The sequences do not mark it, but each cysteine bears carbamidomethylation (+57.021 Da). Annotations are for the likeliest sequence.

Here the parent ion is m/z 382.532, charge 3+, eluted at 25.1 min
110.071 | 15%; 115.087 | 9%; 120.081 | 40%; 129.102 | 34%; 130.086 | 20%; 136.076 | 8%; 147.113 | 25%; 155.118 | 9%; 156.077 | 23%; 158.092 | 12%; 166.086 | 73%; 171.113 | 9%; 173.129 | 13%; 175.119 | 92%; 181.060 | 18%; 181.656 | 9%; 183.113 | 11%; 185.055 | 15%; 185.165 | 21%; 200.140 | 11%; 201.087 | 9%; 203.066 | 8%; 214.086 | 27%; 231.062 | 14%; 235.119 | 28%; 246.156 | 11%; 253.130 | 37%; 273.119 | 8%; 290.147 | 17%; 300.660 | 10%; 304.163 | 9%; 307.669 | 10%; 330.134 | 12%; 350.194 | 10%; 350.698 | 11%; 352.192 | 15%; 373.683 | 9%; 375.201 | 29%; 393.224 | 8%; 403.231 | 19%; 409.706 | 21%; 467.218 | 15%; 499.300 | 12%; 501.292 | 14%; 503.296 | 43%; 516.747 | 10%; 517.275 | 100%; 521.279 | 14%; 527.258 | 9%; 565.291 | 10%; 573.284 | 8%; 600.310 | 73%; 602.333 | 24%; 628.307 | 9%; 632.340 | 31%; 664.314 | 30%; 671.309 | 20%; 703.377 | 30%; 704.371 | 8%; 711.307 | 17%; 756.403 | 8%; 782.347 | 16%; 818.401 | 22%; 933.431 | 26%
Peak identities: 175.119 [y1], 304.163 [y2], 375.201 [y3], 503.296 [y4], 632.340 [y5], 703.377 [y6], 352.192 [y6²⁺], 818.401 [y7], 409.706 [y7²⁺], 933.431 [y8], 467.218 [y8²⁺], 158.092 [y1-NH3], 307.669 [y5-H2O²⁺], 185.165 [a2], 330.134 [int. VDD]
Proposed sequence: IVDDAEKAER
Estimated confidence: 99%
Competing matches: none found
Mods: none; Intensity explained: 29%; Bond coverage: 8 of 9; Protein match: Probable cation-transporting ATPase I (ctpH, P96271); Position in protein: 132-141; Protein's organism: Mycobacterium tuberculosis; Neutral mass: 1144.574 Da; Residues the ladder does not order: I1-V2

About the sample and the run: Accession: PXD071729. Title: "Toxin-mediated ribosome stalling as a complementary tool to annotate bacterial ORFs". Origin (species): Mycobacterium tuberculosis H37Rv. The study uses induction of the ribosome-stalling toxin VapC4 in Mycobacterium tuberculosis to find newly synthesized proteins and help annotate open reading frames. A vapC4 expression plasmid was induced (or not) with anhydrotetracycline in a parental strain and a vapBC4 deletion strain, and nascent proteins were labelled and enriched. Proteolysis was carried out with trypsin. Instrument of acquisition: Orbitrap Eclipse.